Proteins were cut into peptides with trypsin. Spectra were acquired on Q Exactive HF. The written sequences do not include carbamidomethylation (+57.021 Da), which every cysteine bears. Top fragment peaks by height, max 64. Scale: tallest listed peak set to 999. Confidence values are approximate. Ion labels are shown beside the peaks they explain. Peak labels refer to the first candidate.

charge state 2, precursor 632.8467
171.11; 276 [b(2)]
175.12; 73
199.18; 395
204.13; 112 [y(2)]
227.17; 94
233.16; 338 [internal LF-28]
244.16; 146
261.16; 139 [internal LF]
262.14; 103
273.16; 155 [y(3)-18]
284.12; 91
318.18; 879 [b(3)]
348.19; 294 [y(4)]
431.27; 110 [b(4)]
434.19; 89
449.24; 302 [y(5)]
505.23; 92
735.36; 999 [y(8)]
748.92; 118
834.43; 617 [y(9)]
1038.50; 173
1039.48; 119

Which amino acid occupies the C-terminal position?
Lysine, written K.

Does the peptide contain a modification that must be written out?
No, none.

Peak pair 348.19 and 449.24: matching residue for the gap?
The match is threonine (T): gap 101.05, residue mass 101.05.

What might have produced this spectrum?
GLFLVTGQTGSGK 99%

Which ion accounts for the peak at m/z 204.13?
m/z 204.13, ion y(2), the last 2 residues (GK), charge 1+.